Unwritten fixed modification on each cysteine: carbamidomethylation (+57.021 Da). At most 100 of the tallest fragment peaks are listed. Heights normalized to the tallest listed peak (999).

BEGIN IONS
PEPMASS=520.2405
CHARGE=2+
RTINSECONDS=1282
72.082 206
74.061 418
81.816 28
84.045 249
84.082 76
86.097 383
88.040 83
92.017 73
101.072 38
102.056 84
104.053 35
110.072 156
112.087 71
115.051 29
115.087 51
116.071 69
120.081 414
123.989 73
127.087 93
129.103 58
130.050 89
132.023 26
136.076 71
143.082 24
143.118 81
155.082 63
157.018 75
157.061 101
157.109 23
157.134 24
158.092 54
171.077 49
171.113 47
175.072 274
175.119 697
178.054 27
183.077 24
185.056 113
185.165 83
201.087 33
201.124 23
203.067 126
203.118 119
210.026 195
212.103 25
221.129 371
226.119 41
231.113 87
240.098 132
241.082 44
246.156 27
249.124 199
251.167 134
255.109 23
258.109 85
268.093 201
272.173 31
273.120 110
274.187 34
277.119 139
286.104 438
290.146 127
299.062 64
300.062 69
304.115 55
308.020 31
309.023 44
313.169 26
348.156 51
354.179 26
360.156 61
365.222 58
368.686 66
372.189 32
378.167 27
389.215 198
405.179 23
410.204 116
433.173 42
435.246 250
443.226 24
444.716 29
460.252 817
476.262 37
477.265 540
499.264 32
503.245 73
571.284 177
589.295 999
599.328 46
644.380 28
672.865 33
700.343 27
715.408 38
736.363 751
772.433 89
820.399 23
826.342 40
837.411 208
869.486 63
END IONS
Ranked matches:
  DSTFEAVDR - high, 99%
Modifications: none | Formula: C43H66N12O18 | Calculated monoisotopic mass: 1038.4618 Da | Precursor error: +4.5 ppm | Bonds covered: 7 of 8 | Protein match: Molybdenum cofactor biosynthesis protein B (moaB, A0A0S4KTV1) | Species: Candidatus Nitrospira
Peak identities: {"y1": 175.12, "y2": 290.15, "y3": 389.22, "y4": 460.25, "y5": 589.30, "y6": 736.36, "y6^2+": 368.69, "y7": 837.41, "b2": 203.07, "b3": 304.12, "y1-H2O": 157.11, "y1-NH3": 158.09, "y2-NH3": 273.12, "y3-NH3": 372.19, "y4-NH3": 443.23, "y5-H2O": 571.28, "y7-H2O^2+": 410.20, "b2-H2O": 185.06, "b3-H2O": 286.10, "b4-H2O": 433.17, "a1": 88.04, "a2": 175.07, "int AV-CO": 143.12, "int AV": 171.11, "int EA-H2O": 183.08, "int EA": 201.09, "int TF-CO": 221.13, "int TF-H2O": 231.11, "int TF": 249.12, "int FE": 277.12, "int FEA": 348.16, "int TFE-H2O": 360.16, "int TFE": 378.17, "imm V": 72.08, "imm T": 74.06, "imm E-H2O": 84.05, "imm E": 102.06, "imm R-NH3": 112.09, "imm F": 120.08}

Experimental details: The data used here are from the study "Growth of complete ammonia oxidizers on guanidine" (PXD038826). Organism(s): Candidatus Nitrospira inopinata. The digest was prepared with trypsin. Measured on Q Exactive HF (HCD).